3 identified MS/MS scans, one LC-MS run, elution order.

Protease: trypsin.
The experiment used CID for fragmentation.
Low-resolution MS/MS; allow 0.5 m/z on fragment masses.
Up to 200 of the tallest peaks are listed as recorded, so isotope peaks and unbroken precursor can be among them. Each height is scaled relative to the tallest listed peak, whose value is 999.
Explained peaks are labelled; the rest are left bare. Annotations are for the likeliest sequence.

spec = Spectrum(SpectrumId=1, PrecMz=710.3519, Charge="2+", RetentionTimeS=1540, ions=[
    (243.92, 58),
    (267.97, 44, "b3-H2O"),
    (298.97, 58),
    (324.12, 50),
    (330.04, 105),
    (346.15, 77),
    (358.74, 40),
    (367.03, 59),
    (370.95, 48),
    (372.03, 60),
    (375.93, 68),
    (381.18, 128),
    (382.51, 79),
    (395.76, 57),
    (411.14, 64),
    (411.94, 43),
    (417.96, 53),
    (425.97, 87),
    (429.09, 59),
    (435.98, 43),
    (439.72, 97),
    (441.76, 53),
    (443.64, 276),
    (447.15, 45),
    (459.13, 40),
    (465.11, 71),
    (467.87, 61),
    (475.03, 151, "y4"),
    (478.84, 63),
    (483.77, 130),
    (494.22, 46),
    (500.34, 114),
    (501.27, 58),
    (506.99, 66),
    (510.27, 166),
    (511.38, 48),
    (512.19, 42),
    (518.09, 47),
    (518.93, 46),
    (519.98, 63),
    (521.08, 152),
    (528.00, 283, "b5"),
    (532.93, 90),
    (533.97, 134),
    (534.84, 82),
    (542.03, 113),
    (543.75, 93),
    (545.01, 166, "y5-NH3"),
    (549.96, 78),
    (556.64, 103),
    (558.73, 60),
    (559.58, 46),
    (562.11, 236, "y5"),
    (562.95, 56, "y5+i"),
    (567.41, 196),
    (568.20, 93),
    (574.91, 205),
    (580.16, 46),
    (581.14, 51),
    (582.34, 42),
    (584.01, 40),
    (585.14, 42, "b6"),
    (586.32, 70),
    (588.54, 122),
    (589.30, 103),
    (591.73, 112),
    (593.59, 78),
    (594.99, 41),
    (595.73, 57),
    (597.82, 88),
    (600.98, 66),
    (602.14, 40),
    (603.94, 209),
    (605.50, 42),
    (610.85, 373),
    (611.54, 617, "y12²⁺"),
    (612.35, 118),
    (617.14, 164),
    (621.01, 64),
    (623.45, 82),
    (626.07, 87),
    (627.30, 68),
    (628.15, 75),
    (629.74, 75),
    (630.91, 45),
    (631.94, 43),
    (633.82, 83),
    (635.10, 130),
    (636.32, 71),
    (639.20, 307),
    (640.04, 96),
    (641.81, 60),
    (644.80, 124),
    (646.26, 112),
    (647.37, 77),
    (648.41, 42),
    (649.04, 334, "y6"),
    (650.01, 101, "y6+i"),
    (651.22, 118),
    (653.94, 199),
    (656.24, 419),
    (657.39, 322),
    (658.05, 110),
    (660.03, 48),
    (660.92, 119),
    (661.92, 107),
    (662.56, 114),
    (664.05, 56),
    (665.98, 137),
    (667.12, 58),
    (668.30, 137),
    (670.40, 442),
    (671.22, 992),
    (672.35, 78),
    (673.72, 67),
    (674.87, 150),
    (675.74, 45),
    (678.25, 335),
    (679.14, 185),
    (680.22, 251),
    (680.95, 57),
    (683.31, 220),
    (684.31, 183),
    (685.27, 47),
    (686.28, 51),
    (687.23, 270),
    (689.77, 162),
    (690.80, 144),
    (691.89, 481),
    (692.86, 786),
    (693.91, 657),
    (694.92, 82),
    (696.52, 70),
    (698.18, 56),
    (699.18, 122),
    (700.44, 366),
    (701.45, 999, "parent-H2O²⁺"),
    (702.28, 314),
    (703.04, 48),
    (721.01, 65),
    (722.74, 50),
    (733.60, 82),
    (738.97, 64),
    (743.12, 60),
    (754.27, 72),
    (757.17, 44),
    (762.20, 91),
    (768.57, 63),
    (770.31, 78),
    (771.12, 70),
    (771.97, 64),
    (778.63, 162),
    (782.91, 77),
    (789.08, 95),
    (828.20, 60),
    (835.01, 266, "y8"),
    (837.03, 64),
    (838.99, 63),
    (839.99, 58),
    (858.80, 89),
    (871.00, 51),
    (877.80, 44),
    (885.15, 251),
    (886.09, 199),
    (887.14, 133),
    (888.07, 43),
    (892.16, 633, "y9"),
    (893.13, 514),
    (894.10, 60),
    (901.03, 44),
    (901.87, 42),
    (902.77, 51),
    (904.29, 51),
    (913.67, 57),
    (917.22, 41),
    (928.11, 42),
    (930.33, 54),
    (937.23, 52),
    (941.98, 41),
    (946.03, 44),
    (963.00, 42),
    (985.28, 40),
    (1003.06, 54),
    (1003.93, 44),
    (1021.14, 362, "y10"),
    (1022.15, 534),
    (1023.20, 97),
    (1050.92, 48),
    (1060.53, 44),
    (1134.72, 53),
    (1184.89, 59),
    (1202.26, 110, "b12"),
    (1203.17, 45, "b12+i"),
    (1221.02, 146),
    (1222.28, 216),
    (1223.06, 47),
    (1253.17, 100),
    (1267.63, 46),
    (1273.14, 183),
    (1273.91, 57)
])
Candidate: VVSIEGGESSEQAK
Conf.: secure
Modified residues: none
Theoretical neutral mass: 1418.6889 Da
Error: +0.2 ppm
Bonds covered: 8 of 13

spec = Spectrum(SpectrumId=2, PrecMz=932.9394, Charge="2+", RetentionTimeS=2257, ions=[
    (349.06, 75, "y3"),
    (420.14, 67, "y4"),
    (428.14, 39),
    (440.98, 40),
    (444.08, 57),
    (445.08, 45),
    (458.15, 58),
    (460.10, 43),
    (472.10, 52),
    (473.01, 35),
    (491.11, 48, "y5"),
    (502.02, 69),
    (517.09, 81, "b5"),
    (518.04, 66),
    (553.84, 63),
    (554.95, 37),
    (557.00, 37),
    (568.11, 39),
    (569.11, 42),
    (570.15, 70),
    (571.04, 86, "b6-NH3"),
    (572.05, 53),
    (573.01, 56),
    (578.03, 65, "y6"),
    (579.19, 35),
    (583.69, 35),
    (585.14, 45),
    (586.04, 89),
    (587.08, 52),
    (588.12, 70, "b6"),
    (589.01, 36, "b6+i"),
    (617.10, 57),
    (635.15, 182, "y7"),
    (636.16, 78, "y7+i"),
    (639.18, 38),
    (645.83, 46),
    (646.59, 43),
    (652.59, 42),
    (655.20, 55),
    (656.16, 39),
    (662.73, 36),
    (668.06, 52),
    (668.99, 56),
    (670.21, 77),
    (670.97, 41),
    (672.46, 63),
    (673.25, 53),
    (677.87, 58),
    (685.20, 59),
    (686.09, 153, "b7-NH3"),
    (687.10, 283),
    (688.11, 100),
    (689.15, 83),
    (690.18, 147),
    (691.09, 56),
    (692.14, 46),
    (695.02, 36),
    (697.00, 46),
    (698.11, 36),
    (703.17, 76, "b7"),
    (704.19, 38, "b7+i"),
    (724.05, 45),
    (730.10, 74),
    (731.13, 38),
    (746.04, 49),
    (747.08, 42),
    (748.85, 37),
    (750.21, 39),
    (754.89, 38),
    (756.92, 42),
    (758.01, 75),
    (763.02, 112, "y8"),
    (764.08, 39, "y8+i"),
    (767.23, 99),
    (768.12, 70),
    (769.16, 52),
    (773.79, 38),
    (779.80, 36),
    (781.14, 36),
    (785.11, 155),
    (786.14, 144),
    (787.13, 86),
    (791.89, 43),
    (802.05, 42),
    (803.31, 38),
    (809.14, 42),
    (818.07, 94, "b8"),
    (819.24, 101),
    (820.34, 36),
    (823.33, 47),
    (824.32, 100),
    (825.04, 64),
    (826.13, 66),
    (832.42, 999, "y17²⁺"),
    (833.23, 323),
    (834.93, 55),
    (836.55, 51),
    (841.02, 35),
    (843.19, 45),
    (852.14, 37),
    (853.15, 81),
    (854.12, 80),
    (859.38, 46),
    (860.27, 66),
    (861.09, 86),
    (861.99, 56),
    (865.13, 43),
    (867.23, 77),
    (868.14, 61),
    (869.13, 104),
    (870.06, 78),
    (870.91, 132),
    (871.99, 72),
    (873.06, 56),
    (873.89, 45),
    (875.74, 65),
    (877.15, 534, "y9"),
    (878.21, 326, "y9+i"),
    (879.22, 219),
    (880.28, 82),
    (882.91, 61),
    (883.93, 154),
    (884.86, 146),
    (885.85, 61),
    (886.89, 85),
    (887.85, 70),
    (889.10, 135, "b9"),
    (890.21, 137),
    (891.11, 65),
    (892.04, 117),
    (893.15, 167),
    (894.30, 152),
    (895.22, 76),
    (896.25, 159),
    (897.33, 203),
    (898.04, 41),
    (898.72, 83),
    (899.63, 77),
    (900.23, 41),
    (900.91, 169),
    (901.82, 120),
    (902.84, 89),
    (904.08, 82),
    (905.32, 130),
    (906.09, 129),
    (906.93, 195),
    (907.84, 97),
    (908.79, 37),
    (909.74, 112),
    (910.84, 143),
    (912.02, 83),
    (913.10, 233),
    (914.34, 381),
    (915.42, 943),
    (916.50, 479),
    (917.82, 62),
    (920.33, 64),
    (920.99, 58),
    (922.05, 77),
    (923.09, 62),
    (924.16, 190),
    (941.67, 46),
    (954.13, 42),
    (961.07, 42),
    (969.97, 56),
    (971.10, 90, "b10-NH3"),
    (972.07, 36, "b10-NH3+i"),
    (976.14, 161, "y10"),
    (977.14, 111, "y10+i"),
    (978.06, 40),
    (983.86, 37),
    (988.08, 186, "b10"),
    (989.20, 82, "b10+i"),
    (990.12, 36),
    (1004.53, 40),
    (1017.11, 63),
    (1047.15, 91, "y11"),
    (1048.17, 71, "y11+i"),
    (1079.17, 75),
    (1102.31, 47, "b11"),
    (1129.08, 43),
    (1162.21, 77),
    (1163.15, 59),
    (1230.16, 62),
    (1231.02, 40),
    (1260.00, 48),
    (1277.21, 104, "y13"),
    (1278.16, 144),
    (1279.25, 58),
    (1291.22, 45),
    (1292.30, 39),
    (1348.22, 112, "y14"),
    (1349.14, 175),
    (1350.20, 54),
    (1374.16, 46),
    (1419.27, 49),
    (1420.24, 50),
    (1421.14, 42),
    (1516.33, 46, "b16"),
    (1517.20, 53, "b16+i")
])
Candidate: SNPFAADDAVNQGSAATTK
Conf.: secure
Modified residues: none
Theoretical neutral mass: 1863.8599 Da
Error: +2.3 ppm
Bonds covered: 13 of 18

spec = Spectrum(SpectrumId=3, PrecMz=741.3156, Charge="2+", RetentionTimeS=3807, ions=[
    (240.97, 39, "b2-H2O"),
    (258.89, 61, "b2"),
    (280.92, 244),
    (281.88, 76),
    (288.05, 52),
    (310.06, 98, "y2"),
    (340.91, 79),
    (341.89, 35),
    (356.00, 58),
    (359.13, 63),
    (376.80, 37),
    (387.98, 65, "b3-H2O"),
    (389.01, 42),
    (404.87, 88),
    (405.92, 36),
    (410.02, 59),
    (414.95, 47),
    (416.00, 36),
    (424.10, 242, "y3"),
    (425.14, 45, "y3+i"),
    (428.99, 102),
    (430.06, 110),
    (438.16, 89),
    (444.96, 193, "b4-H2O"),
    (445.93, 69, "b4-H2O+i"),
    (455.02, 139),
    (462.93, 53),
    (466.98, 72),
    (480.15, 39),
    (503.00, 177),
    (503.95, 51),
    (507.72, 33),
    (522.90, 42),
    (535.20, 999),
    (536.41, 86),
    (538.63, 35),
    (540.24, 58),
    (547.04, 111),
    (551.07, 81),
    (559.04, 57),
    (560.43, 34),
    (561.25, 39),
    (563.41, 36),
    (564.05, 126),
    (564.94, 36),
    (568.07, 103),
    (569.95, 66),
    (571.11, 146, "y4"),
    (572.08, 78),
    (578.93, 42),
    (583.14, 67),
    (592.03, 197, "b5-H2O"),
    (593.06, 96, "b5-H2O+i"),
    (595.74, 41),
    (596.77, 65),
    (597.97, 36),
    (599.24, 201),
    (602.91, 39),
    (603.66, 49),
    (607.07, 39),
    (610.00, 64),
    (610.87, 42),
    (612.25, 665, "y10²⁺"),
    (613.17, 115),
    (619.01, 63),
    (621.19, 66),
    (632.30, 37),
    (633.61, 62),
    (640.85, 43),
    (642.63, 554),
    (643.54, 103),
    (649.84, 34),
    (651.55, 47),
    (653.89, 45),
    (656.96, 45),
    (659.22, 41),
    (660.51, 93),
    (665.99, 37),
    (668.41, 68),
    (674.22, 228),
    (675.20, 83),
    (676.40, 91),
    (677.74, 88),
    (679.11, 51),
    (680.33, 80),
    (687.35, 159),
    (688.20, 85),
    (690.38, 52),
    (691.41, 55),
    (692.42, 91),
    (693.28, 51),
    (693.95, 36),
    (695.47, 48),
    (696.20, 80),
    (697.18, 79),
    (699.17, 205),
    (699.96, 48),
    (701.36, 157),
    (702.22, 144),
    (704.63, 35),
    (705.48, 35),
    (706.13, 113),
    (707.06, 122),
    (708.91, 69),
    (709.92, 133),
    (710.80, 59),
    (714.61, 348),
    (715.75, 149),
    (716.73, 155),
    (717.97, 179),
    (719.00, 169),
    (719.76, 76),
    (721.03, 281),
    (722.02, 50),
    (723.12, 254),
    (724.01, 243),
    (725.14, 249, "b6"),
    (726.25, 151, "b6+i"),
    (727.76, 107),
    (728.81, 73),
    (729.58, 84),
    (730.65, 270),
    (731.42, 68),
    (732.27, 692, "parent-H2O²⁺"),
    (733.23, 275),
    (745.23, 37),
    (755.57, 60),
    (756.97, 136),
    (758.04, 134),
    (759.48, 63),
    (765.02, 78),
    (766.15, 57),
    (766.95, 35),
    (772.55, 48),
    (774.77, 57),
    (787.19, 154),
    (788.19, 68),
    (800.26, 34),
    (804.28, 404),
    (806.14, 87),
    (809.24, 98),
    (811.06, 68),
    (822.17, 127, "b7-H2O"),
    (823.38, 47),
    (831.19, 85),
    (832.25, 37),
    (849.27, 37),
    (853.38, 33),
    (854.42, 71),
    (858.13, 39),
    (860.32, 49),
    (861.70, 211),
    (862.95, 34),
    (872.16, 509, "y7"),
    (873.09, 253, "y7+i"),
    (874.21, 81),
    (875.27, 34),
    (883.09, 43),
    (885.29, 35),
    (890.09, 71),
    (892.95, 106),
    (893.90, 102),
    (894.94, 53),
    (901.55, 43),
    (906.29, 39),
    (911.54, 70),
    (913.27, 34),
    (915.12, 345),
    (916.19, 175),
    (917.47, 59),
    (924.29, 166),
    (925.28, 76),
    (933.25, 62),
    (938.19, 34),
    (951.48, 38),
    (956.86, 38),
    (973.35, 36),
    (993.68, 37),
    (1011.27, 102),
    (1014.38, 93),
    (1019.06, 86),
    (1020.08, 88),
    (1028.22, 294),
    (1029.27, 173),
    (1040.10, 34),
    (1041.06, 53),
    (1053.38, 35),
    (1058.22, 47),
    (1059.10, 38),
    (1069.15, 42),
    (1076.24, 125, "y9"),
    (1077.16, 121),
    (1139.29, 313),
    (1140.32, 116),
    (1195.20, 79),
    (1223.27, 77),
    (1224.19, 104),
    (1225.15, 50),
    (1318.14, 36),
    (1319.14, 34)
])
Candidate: EEFGFDDAFNYK
Conf.: secure
Modified residues: none
Theoretical neutral mass: 1480.6147 Da
Error: +1.3 ppm
Bonds covered: 7 of 11